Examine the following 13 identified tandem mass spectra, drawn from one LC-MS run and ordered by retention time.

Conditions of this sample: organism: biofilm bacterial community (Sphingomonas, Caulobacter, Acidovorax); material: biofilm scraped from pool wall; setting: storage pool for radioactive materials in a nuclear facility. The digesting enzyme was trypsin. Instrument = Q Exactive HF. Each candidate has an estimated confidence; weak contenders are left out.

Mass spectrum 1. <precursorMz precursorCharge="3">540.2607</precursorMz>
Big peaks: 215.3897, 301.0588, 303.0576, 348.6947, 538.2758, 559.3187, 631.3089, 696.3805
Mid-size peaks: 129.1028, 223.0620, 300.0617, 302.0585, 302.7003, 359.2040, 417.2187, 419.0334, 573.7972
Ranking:
1. NDKDAGGQHHSIPSR (very strong)
Mods: none | Chemical formula: C65H103N25O24 | Backbone bonds with an ion: 7 of 14
Fragment assignments: 359.2040 = y3 +PSR, 559.3187 = y5 +SI, 696.3805 = y6 +H, 348.6947 = y6(2+), 417.2187 = y7(2+) +H, 538.2758 = y10(2+) +GGQ, 573.7972 = y11(2+) +A, 631.3089 = y12(2+) +D

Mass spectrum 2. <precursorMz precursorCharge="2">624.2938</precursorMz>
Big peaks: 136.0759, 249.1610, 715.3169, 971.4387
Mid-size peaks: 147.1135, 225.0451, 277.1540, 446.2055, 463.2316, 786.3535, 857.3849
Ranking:
1. LYNAAHDQGMK (very strong)
Mods: none | Chemical formula: C53H82N16O17S | Backbone bonds with an ion: 6 of 10
Fragment assignments: 147.1135 = y1 +K, 463.2316 = y4 +QGM, 715.3169 = y6 +HD, 786.3535 = y7 +A, 857.3849 = y8 +A, 971.4387 = y9 +N, 277.1540 = b2 +LY, 446.2055 = y4-17, 249.1610 = a2, 136.0759 = imm(Y)

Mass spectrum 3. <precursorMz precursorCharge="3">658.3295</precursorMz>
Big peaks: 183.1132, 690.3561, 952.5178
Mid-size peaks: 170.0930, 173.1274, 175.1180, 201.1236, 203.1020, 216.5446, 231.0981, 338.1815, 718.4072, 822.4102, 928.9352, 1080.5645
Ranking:
1. VTETYGNQQPHTTVIER (strong)
Mods: none | Chemical formula: C84H133N25O30 | Backbone bonds with an ion: 7 of 16
Fragment assignments: 175.1180 = y1 +R, 718.4072 = y6, 952.5178 = y8 +PH, 1080.5645 = y9 +Q, 690.3561 = y12(2+) +GNQ, 822.4102 = y14(2+) +TY, 201.1236 = b2 +VT, 928.9352 = y16-17(2+), 183.1132 = b2-18, 173.1274 = a2, 203.1020 = int. TT, 231.0981 = int. TE

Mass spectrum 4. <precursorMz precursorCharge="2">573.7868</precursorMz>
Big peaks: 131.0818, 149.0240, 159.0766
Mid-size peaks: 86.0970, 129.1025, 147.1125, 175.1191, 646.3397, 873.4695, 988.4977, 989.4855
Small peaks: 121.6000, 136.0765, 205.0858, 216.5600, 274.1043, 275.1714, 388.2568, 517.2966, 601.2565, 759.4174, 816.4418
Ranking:
1. SADGGIEELQK (very strong)
Mods: none | Chemical formula: C47H79N13O20 | Backbone bonds with an ion: 9 of 10
Fragment assignments: 147.1125 = y1 +K, 275.1714 = y2 +Q, 388.2568 = y3 +L, 517.2966 = y4 +E, 646.3397 = y5 +E, 759.4174 = y6 +I, 816.4418 = y7 +G, 873.4695 = y8 +G, 988.4977 = y9 +D, 159.0766 = b2 +SA, 274.1043 = b3 +D, 129.1025 = y1-18, 131.0818 = a2, 86.0970 = imm(L/I)

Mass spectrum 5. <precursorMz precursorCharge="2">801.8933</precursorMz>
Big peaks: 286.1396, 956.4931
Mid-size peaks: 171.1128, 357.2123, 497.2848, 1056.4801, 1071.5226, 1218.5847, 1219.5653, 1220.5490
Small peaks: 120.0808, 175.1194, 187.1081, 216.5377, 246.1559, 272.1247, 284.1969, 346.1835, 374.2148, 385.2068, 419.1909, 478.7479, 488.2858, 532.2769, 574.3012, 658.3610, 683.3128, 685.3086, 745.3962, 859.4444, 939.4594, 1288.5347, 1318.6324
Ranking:
1. LGDVFDPNSGQVQAR (strong)
Mods: none | Chemical formula: C68H107N21O24 | Backbone bonds with an ion: 11 of 14
Fragment assignments: 175.1194 = y1 +R, 246.1559 = y2 +A, 374.2148 = y3 +Q, 658.3610 = y6 +GQV, 745.3962 = y7 +S, 859.4444 = y8 +N, 956.4931 = y9 +P, 478.7479 = y9(2+), 1071.5226 = y10 +D, 1218.5847 = y11 +F, 171.1128 = b2 +LG, 286.1396 = b3 +D, 385.2068 = b4 +V, 532.2769 = b5 +F, 939.4594 = y9-17, 357.2123 = a4, 272.1247 = int. GDV, 419.1909 = int. GDVF, 120.0808 = imm(F)

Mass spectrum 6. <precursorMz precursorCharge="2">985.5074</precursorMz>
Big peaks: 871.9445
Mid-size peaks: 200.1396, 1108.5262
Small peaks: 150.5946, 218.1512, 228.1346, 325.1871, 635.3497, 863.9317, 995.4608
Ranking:
1. NLPPVQNVLSSNNNNFAK (strong)
Mods: none | Chemical formula: C85H136N26O28 | Backbone bonds with an ion: 5 of 17
Fragment assignments: 218.1512 = y2 +AK, 995.4608 = y9, 1108.5262 = y10 +L, 871.9445 = y16(2+), 228.1346 = b2 +NL, 325.1871 = b3 +P, 200.1396 = a2, 635.3497 = int. PPVQNV

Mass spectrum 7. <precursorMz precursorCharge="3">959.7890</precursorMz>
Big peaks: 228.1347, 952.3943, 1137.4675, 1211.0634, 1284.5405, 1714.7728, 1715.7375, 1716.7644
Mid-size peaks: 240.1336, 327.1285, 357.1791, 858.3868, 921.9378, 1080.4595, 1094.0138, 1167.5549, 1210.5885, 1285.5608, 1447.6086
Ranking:
1. LNETSFTIEKPGLYFGQC[+57.0215]SELC[+57.0215]GAR (strong)
Mods: carbamidomethylation on C18 and carbamidomethylation on C22 | Chemical formula: C125H193N33O41S2 | Backbone bonds with an ion: 10 of 24
Fragment assignments: 952.3943 = y8, 1080.4595 = y9 +Q, 1137.4675 = y10 +G, 1284.5405 = y11 +F, 1447.6086 = y12 +Y, 1714.7728 = y15 +PGL, 921.9378 = y16(2+) +K, 1210.5885 = y21(2+), 228.1347 = b2 +LN, 357.1791 = b3 +E

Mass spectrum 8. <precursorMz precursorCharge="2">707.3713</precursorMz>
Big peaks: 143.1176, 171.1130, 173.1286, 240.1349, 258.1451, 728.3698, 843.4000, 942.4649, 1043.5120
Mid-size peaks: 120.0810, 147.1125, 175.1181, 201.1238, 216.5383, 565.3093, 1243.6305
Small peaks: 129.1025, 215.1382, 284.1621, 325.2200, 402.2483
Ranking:
1. GLSLTVDYYNIR (very strong)
Mods: none | Chemical formula: C64H100N16O20 | Backbone bonds with an ion: 9 of 11
Fragment assignments: 175.1181 = y1 +R, 402.2483 = y3 +NI, 565.3093 = y4 +Y, 728.3698 = y5 +Y, 843.4000 = y6 +D, 942.4649 = y7 +V, 1043.5120 = y8 +T, 1243.6305 = y10 +SL, 171.1130 = b2 +GL, 258.1451 = b3 +S, 240.1349 = b3-18, 143.1176 = a2, 173.1286 = int. LS-28, 201.1238 = int. LS, 215.1382 = int. LT

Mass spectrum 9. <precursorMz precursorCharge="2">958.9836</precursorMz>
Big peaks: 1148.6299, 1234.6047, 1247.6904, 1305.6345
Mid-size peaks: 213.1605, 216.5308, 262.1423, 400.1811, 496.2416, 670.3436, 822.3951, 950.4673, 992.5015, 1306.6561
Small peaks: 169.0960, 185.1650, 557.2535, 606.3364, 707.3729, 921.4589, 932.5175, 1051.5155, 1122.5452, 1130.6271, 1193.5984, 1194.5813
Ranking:
1. VLADNVAGNAAVDFANIDK (strong)
Mods: none | Chemical formula: C83H133N23O29 | Backbone bonds with an ion: 8 of 18
Fragment assignments: 262.1423 = y2 +DK, 707.3729 = y6, 822.3951 = y7 +D, 921.4589 = y8 +V, 992.5015 = y9 +A, 1234.6047 = y12 +GNA, 1305.6345 = y13 +A, 213.1605 = b2 +VL, 496.2416 = b5-17, 1193.5984 = b13-17, 185.1650 = a2, 950.4673 = p-17(2+), 400.1811 = int. ADNV

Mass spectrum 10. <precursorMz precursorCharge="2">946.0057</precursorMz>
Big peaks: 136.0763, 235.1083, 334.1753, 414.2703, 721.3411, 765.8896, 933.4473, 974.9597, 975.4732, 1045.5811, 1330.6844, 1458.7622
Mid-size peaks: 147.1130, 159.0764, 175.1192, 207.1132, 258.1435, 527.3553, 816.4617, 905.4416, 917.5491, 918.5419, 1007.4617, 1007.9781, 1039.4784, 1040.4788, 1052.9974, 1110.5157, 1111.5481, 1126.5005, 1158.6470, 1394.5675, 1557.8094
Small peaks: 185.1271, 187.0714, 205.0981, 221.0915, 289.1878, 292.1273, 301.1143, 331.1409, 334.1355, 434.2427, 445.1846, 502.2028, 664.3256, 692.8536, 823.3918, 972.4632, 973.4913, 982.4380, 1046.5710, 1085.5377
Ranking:
1. YAVVGAGDITQSAMLPGIK (very strong)
Mods: none | Chemical formula: C84H139N21O26S | Backbone bonds with an ion: 10 of 18
Fragment assignments: 147.1130 = y1 +K, 414.2703 = y4 +PGI, 527.3553 = y5 +L, 816.4617 = y8 +SAM, 1045.5811 = y10 +TQ, 1158.6470 = y11 +I, 1330.6844 = y13 +GD, 1458.7622 = y15 +GA, 1557.8094 = y16 +V, 235.1083 = b2 +YA, 334.1753 = b3 +V, 692.8536 = y14-17(2+), 207.1132 = a2, 159.0764 = int. SA, 301.1143 = int. GAGD, 136.0763 = imm(Y)

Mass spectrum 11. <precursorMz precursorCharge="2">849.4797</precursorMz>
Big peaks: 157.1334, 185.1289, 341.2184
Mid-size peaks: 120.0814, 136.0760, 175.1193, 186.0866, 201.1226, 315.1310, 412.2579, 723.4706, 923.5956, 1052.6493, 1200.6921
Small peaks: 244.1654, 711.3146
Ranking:
1. ALANEFESLIVVAPPK (strong)
Mods: none | Chemical formula: C79H128N18O23 | Backbone bonds with an ion: 7 of 15
Fragment assignments: 244.1654 = y2 +PK, 341.2184 = y3 +P, 412.2579 = y4 +A, 723.4706 = y7 +IVV, 923.5956 = y9 +SL, 1052.6493 = y10 +E, 185.1289 = b2 +AL, 157.1334 = a2, 186.0866 = int. AN, 201.1226 = int. SL, 315.1310 = int. ANE, 120.0814 = imm(F)

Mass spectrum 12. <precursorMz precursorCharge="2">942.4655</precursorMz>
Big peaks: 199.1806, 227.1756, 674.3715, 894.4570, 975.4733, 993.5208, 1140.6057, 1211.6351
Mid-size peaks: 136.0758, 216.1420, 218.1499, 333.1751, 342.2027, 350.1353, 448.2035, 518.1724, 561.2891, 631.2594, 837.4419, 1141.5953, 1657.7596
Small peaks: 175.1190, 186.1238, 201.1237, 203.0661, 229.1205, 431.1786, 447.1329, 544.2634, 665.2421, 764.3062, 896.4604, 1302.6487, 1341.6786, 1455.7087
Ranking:
1. LIDSDEAFVGYLLDDAK (very strong)
Mods: none | Chemical formula: C85H130N18O30 | Backbone bonds with an ion: 14 of 16
Fragment assignments: 218.1499 = y2 +AK, 333.1751 = y3 +D, 448.2035 = y4 +D, 561.2891 = y5 +L, 674.3715 = y6 +L, 837.4419 = y7 +Y, 894.4570 = y8 +G, 993.5208 = y9 +V, 1140.6057 = y10 +F, 1211.6351 = y11 +A, 1455.7087 = y13 +DE, 1657.7596 = y15 +DS, 227.1756 = b2 +LI, 342.2027 = b3 +D, 544.2634 = b5 +SD, 201.1237 = y2-17, 431.1786 = y4-17, 199.1806 = a2, 203.0661 = int. DS, 229.1205 = int. ID, 447.1329 = int. DSDE, 136.0758 = imm(Y)

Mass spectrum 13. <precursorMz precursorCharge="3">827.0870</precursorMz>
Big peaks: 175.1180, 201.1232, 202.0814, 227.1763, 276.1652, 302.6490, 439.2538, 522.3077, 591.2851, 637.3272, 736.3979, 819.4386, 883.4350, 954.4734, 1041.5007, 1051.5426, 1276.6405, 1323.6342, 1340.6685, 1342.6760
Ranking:
1. SNDPLLDSLIAPTTSAM[+15.9949]VDFVTR (very strong)
Mods: oxidation on M17 | Chemical formula: C107H175N27O38S | Backbone bonds with an ion: 11 of 22
Fragment assignments: 175.1180 = y1 +R, 276.1652 = y2 +T, 522.3077 = y4 +FV, 637.3272 = y5 +D, 736.3979 = y6 +V, 883.4350 = y7 +M[+15.9949], 954.4734 = y8 +A, 1041.5007 = y9 +S, 1340.6685 = y12 +PTT, 819.4386 = y15(2+) +LIA, 202.0814 = b2 +SN, 1323.6342 = y12-17, 1051.5426 = b10-17, 201.1232 = int. SL, 227.1763 = int. LL, 439.2538 = int. DPLL